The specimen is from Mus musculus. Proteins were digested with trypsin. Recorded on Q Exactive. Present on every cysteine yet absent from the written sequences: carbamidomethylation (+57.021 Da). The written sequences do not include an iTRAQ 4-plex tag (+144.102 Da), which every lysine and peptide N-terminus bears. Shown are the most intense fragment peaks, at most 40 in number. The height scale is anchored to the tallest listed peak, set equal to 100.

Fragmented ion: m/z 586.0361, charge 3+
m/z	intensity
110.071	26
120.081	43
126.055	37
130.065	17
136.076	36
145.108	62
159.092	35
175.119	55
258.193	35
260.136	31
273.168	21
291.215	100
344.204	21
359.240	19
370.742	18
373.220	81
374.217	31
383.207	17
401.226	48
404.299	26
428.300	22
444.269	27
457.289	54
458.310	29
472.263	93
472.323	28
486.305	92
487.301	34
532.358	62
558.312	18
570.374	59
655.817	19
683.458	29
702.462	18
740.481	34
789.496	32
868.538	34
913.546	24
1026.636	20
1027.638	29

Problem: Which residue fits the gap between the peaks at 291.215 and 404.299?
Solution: It works out to 113.084, which fits leucine or isoleucine (L/I) (residue mass 113.084).

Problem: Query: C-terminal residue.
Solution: K (lysine).

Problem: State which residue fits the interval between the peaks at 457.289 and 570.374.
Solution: The residue mass of leucine or isoleucine (L/I) is 113.084, which matches the gap of 113.085.

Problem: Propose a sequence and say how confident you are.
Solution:
#1 QIAIIGAGVSGLGAIK - 0.99

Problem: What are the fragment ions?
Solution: 291.215 (y1+), 532.358 (y4+), 145.108 (whole tag), 570.374 (b4+), 457.289 (b3+), 868.538 (b8+), 740.481 (b6+), 789.496 (y7+), 458.310 (y3-NH3+), 683.458 (b5+), 404.299 (y2+), 273.168 (b1+), 702.462 (y6+)

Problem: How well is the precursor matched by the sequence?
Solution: From the calculated m/z, 586.0360, an error of +0.2 ppm follows.

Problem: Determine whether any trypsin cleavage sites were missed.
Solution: Missed cleavages: none.

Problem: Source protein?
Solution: Flavin-containing monooxygenase (Gm4846, B2RWH8), residues 5 to 20.